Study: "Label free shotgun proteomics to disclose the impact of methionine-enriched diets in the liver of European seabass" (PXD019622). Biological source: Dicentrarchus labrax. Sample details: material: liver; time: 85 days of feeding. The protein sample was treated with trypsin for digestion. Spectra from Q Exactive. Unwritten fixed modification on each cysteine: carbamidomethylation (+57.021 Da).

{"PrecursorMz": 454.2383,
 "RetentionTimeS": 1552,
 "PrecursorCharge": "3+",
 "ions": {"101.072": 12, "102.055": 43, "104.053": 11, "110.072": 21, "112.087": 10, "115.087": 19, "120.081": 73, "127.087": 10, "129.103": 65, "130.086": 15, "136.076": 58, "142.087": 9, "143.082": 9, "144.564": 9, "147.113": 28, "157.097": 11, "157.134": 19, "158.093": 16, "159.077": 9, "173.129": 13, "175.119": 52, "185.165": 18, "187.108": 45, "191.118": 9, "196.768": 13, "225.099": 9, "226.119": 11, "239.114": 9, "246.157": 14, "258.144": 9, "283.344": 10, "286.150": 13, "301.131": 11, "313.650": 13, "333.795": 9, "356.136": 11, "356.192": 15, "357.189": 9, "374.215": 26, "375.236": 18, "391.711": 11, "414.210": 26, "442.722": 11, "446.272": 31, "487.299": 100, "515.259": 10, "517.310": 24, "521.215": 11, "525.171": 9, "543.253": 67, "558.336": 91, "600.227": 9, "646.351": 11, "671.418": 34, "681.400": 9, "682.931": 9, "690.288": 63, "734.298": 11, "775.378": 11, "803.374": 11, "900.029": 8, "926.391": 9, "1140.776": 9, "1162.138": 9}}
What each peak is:
  175.119 y1+ +R
  246.157 y2+ +A
  374.215 y3+ +Q
  487.299 y4+ +L
  558.336 y5+ +A
  671.418 y6+ +I
  286.150 b2+ +RE
  414.210 b3+ +Q
  543.253 b4+ +E
  690.288 b5+ +M(+15.99)
  803.374 b6+ +I
  158.093 y1-NH3+
  357.189 y3-NH3+
  515.259 a4+
  775.378 a6+
  101.072 imm. Q
  102.055 imm. E
  104.053 imm. M
  112.087 imm. R-NH3
Proposed peptides:
1) REQEM(+15.99)IALQAR 0.99
Molecular formula: C55H97N19O19S
Calculated mass: 1359.6929 Da
Error: +0.1 ppm
Share of listed intensity explained: 45%
Bond coverage: 9 of 10
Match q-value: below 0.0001
Order not shown by the fragments: R1-E2